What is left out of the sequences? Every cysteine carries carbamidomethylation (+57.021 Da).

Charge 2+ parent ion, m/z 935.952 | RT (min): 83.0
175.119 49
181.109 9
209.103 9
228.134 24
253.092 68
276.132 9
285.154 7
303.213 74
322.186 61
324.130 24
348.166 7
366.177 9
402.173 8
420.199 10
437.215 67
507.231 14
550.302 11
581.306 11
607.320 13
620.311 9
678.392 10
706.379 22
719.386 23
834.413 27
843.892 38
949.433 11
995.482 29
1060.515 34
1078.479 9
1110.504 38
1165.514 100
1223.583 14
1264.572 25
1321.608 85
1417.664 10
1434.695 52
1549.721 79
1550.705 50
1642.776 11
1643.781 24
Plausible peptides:
1. IAHDLGVSEDDVISMNR	confident
Modifications: none
Molecular formula: C77H127N23O29S
Explained intensity: 71%
Cleavages seen: 14 of 16
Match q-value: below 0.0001
Taxon: Ruegeria pomeroyi
Neutral mass: 1869.889 Da
Peaks accounted for: 175.119 y1 | 181.109 int. AH-CO | 209.103 int. AH | 253.092 int. HD | 322.186 b3 | 324.130 int. AHD | 366.177 int. HDL | 420.199 y3 | 437.215 b4 | 507.231 y4 | 550.302 b5 | 607.320 b6 | 620.311 y5 | 678.392 a7 | 706.379 b7 | 719.386 y6 | 834.413 y7 | 843.892 y15++ | 949.433 y8 | 1078.479 y9 | 1165.514 y10 | 1264.572 y11 | 1321.608 y12 | 1417.664 y13-NH3 | 1434.695 y13 | 1549.721 y14

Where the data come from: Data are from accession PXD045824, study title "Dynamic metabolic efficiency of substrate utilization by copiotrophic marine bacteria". The study covers Alteromonas macleodii and Ruegeria pomeroyi DSS-3. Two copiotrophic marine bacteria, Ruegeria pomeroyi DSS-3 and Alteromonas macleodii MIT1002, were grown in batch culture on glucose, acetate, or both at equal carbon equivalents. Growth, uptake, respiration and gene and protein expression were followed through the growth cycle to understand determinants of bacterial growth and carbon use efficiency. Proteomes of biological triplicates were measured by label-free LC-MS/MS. Sample conditions: strain: DSS-3; material: cells; medium: acetate. Peptides were produced with trypsin as the protease. Instrument | Orbitrap Fusion.